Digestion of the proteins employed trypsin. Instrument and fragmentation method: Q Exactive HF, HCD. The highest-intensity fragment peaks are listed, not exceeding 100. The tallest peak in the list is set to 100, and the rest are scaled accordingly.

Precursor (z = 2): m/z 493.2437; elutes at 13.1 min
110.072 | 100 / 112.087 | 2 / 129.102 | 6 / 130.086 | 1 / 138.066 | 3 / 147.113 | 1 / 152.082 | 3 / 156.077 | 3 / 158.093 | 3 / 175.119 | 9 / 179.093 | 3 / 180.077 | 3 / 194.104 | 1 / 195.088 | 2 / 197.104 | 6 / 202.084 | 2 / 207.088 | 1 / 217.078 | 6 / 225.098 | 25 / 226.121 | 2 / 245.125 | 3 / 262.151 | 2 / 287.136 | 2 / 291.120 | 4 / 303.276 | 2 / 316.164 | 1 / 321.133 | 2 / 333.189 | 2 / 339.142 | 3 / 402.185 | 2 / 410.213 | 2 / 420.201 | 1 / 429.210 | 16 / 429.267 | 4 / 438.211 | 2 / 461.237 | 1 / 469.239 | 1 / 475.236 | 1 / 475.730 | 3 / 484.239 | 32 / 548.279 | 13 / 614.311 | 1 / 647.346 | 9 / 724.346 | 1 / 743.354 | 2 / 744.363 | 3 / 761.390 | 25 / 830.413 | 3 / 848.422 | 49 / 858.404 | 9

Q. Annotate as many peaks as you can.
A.
110.072 imm. H
112.087 imm. R-NH3
158.093 y1-NH3
175.119 y1
197.104 a2
202.084 internal-SN
207.088 b2-H2O
225.098 b2
245.125 y2-NH3
262.151 y2
287.136 internal-SQA
316.164 y3-NH3
321.133 b3-H2O
333.189 y3
339.142 b3
410.213 a4
420.201 b4-H2O
429.210 internal-NVSQ
438.211 b4
484.239 parent-H2O^2+
548.279 y5
647.346 y6
724.346 b7
744.363 y7-NH3
761.390 y7
830.413 y8-H2O
848.422 y8

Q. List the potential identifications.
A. HSNVSQASR
Certainty: 99%

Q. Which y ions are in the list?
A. y1, y2, y3, y5, y6, y7 and y8.

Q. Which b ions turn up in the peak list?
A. b2, b3, b4 and b7.

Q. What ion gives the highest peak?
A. m/z 110.072 = imm. H; the immonium ion of histidine.